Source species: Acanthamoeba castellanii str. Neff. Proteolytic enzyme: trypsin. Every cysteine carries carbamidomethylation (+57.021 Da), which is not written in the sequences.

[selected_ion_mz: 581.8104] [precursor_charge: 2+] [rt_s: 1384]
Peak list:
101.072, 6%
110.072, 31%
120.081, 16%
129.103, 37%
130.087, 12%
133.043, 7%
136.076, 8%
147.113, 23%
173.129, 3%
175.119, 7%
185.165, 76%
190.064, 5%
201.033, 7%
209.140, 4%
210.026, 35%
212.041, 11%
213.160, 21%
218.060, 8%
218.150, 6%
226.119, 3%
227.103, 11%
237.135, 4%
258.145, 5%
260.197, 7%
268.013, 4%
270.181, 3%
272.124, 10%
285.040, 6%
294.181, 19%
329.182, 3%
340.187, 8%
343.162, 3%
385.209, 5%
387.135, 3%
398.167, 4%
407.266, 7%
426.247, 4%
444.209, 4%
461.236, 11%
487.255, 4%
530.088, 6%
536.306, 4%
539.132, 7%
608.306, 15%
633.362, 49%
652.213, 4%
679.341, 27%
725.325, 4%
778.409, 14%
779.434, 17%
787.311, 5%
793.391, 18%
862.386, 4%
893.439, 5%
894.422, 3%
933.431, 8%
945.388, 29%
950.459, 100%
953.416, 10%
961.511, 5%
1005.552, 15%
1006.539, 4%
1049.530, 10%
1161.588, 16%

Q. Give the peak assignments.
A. {"immonium F": 120.081, "y1-H2O": 129.103, "y1-NH3": 130.087, "y1": 147.113, "a2": 185.165, "b2": 213.160, "y2": 218.150, "b3": 270.181, "internal VGD": 272.124, "y3-H2O": 329.182, "internal GDVA": 343.162, "b4": 385.209, "y4-NH3": 444.209, "y4": 461.236, "y5": 608.306, "y6": 679.341, "y7": 778.409, "y8": 893.439, "y9-NH3": 933.431, "y9": 950.459, "y10": 1049.530}

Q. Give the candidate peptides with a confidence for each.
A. LVGDVAFNEAK (confidence 99%)

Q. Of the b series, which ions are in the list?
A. b2, b3 and b4.

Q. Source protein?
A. Tetrahydrofolate dehydrogenase/cyclohydrolase, NAD(P)binding domain containing protein (ACA1_187720, L8GS91), residues 247 to 257 (shared; other genes: 1).